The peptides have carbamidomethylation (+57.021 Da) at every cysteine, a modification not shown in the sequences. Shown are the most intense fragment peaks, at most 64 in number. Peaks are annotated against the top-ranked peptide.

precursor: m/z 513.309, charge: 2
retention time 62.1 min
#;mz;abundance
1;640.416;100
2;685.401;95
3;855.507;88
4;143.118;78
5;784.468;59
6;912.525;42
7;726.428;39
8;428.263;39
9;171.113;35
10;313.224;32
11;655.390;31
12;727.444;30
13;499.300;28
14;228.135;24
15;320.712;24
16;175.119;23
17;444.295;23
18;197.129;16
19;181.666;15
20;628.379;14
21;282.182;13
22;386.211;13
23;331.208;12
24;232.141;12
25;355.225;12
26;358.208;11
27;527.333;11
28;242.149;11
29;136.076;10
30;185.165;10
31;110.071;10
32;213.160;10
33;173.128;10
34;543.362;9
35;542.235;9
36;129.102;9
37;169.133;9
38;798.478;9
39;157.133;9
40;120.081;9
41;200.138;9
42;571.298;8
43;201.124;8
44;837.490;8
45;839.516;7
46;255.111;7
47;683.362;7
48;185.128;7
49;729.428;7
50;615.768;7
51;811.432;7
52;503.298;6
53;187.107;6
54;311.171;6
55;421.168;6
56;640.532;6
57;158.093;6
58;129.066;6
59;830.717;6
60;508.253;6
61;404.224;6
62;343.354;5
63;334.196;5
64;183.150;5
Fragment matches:
- y1+, 175.119
- y2+, 232.141
- y3+, 331.208
- y4+, 444.295
- y5+, 543.362
- y6+, 640.416
- y6++, 320.712
- y7+, 727.444
- y8+, 784.468
- y9+, 855.507
- y9++, 428.263
- b2+, 171.113
- b3+, 242.149
- b5+, 386.211
- y1-NH3+, 158.093
- y7-H2O++, 355.225
- y9-H2O+, 837.490
- a2+, 143.118
- a5+, 358.208
- int. AG, 129.066
- int. LA-CO, 157.133
- int. PV-CO, 169.133
- int. LA, 185.128
- int. VI-CO, 185.165
- int. PV, 197.129
- int. VI, 213.160
Peptide matches:
1. GLAGSPVIVGR - 0.99
Mods: none
Formula: C45H80N14O13
Species: Mycobacterium tuberculosis
Measured neutral mass: 1024.603 Da

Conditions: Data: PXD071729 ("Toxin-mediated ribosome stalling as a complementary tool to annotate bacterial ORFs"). The biological source of the sample is Mycobacterium tuberculosis H37Rv. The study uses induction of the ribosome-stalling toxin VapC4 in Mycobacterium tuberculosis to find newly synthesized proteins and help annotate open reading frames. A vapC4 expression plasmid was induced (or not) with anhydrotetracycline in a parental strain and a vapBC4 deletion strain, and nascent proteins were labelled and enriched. Proteolysis was carried out with trypsin. The instrument in this experiment was Orbitrap Eclipse.